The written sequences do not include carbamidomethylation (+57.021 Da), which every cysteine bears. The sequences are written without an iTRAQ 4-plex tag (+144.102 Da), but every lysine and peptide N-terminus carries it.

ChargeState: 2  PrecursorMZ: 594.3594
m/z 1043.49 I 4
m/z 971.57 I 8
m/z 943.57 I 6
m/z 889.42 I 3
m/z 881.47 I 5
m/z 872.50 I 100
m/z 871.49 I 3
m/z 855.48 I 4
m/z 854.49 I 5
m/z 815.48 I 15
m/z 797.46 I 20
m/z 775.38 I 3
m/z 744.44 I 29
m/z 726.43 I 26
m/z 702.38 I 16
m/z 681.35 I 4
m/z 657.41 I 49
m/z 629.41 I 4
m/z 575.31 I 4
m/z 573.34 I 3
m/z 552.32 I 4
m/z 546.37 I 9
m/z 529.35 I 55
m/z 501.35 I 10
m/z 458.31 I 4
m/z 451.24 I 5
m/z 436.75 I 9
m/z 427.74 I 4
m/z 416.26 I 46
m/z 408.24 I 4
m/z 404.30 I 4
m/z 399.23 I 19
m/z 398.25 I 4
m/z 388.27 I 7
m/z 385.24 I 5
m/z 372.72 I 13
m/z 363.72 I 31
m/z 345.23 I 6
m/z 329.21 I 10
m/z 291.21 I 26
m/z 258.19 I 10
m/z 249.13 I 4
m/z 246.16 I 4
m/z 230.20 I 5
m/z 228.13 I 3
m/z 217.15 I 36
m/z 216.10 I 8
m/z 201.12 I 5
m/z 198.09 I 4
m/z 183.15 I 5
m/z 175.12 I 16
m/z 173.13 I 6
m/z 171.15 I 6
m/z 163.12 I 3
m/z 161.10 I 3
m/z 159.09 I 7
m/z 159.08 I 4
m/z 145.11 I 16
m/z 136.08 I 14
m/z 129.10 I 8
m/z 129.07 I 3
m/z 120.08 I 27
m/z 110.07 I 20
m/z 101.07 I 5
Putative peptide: ISALQSAGVVV, 99%
Mods: only the fixed ones
Calculated mass: 1186.7043 Da
Share of listed intensity explained: 60%
Bonds covered: 9 of 10
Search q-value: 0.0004
Source protein: Succinate--CoA ligase [ADP/GDP-forming] subunit alpha, mitochondrial (Suclg1, Q9WUM5)
Location: 315-325
Species: Mus musculus
Peptide ends: one end was not made by the enzyme
Order not fixed by the main ion series: none
Identified fragments: 872.50 (b8), 529.35 (b4), 657.41 (b5), 416.26 (b3), 217.15 (y2), 744.44 (b6), 726.43 (b6-H2O), 797.46 (b7-H2O), 145.11 (cleaved tag), 815.48 (b7), 258.19 (b1), 501.35 (a4), 971.57 (b9), 216.10 (int QS), 388.27 (a3), 345.23 (b2), 943.57 (a9), 101.07 (imm Q), 230.20 (a1), 854.49 (b8-H2O), 629.41 (a5), 159.08 (int SA), 198.09 (int QS-H2O), 398.25 (b3-H2O), 855.48 (b8-NH3), 228.13 (int AGV), 129.07 (int AG)

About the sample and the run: Sample species: Mus musculus. The protease used was trypsin. Measured on Q Exactive.